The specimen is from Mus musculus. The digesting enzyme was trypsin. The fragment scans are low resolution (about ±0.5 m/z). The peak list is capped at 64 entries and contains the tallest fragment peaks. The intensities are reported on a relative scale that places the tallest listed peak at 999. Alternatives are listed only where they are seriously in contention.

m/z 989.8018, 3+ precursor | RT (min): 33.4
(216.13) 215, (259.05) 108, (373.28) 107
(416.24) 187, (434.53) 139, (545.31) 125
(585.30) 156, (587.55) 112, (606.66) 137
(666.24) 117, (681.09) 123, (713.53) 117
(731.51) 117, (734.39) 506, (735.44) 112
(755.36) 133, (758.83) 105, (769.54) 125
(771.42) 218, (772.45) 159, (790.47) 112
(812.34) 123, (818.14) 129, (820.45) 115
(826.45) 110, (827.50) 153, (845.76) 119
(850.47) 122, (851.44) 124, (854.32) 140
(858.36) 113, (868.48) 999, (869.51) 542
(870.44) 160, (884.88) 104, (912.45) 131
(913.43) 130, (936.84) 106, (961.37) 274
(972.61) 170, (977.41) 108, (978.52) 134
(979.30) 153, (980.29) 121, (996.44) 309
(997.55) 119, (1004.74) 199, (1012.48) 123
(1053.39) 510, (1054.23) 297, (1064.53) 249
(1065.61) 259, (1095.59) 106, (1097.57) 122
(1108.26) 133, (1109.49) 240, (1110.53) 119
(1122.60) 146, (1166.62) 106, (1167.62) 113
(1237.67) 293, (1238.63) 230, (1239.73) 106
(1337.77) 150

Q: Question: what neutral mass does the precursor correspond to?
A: First m/z − 1.00728, then × 3: 2966.384 Da.

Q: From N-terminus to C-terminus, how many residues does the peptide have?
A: A total of 30 residues.

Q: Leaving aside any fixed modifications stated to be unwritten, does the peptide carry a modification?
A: The answer is no.

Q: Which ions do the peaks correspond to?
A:
416.24 y4
545.31 y5 +E
771.42 y7 +PE
868.48 y8 +P
996.44 y9 +Q
1095.59 y10 +V
1166.62 y11 +A
1237.67 y12 +A
912.45 y19++
1004.74 y21++ +SP
1053.39 y22++ +P
216.13 b2 +SQ
850.47 y8-H2O
851.44 y8-NH3
978.52 y9-H2O
1108.26 y23-H2O++
869.51 y8 13C
997.55 y9 13C
1238.63 y12 13C

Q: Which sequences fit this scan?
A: {"SQSSDTEQPSPTSGGGKVAAVQPPEEGPSR": 0.99}

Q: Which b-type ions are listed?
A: b2.